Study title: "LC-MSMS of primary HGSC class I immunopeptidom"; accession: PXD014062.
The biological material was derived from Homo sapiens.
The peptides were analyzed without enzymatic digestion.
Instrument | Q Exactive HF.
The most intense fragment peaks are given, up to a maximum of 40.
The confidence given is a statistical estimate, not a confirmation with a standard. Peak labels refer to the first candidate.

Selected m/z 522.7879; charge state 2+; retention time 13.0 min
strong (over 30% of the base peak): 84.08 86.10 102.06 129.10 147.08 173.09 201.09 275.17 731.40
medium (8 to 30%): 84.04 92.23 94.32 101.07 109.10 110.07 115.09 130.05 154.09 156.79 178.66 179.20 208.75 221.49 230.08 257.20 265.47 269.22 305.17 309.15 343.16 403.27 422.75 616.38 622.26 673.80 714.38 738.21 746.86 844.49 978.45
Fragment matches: y1 +Q at 147.08 | y2 +K at 275.17 | y3 +K at 403.27 | y5 +NV at 616.38 | y6 +D at 731.40 | y7 +I at 844.49 | y7++ at 422.75 | b2 +AE at 201.09 | y1-NH3 at 130.05 | y6-NH3 at 714.38 | a2 at 173.09 | int DN at 230.08 | int KK at 257.20 | int IDN at 343.16 | Imm-E-H2O at 84.04 | Imm-K-NH3 at 84.08 | Imm-L/I at 86.10 | Imm-Q at 101.07 | Imm-E at 102.06
Sequence: AEIDNVKKQ
Reliability: confident
Calculated monoisotopic mass: 1043.5611 Da; Share of listed intensity explained: 69%; From protein: Keratin, type II cytoskeletal 5 (KRT5, P13647); Position in protein: 398-406; Species: Homo sapiens; Observed mass: 1043.561 Da